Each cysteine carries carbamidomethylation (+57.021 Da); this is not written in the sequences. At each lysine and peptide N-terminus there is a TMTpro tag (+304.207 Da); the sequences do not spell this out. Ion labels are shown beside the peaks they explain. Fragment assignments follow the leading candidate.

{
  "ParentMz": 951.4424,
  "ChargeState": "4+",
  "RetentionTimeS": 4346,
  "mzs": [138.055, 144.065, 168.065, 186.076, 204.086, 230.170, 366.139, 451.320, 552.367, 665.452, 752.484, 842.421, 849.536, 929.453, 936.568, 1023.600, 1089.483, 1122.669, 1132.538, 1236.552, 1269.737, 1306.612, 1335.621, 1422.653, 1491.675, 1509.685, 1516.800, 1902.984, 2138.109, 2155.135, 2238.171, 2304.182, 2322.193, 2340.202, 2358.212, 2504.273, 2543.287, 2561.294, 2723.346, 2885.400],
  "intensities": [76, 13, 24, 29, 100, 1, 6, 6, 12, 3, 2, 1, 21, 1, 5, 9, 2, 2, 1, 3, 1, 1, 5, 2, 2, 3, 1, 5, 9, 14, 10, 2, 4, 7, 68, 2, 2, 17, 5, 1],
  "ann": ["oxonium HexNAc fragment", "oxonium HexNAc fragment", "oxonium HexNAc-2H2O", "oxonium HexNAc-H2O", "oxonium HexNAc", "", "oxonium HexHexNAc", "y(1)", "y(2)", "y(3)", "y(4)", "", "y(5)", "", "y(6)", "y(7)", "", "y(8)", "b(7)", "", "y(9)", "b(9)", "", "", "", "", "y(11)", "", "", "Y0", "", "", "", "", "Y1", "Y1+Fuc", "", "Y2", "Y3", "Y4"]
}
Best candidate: GN[Glycan:HexNAc5Hex3Fuc1]YSCFVSSPSITK [90%]
Calculated mass: 3801.7409 Da; Mass error: -0.1 ppm; Backbone bonds with an ion: 10 of 13; Precursor neutral mass: 3801.740 Da

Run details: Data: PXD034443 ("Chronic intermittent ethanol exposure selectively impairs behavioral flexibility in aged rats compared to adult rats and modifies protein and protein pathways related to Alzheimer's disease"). Organism: Rattus norvegicus. Sample details: material: hippocampus; time: young adult (8 weeks old at start); tmt mix: ethanol gavage and water gavage rats; fraction: 7. Proteolysis: trypsin. The experiment used Q Exactive HF as its mass spectrometer.